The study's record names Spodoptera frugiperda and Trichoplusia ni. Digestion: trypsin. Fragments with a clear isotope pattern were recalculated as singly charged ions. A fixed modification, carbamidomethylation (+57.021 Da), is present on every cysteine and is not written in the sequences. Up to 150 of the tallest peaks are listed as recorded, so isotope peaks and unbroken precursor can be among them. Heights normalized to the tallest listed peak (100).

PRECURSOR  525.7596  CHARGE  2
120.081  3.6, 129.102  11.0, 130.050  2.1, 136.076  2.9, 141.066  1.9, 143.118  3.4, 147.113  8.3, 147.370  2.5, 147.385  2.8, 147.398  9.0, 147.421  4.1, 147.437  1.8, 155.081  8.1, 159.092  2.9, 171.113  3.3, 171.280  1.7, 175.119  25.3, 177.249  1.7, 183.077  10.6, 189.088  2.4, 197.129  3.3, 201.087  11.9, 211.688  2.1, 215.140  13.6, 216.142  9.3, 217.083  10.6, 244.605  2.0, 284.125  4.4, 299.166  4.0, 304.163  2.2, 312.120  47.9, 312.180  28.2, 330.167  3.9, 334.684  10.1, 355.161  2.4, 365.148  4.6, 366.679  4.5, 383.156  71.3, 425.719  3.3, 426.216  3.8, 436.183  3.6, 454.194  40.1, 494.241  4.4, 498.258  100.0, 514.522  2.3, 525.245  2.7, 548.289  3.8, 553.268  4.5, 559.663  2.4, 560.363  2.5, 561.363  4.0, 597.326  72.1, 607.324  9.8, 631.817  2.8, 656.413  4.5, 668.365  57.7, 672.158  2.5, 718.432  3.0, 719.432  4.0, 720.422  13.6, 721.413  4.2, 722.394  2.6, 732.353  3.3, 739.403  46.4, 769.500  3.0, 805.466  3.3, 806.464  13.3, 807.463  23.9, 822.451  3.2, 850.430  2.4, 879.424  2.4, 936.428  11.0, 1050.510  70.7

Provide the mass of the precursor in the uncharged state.
1049.505 Da [(m/z − 1.00728) × 2].

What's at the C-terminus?
Arginine, symbol R.

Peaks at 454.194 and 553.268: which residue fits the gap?
The step is 99.074; valine (V) has residue mass 99.068 and matches it.

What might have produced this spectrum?
EAE[-18.0106]AAVWHR
Certainty: 90%

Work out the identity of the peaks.
- y3, 498.258
- y4, 597.326
- b4, 383.156
- prec, 1050.510
- y5, 668.365
- b3, 312.120
- y6, 739.403
- b5, 454.194
- y2, 312.180
- y1, 175.119
- b2, 201.087
- b2-18, 183.077
- y5^2, 334.684
- b4-18, 365.148
- b6, 553.268
- a3, 284.125
- y4^2, 299.166
- b5-18, 436.183
- int(AV-28), 143.118
- y7^2, 425.719
- int(AV), 171.113
- imm. W, 159.092
- a4, 355.161
- y7, 850.430

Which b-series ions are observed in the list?
b2, b3, b4, b5 and b6.

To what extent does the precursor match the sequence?
The calculated value is m/z 525.7594, and the resulting error is +0.4 ppm.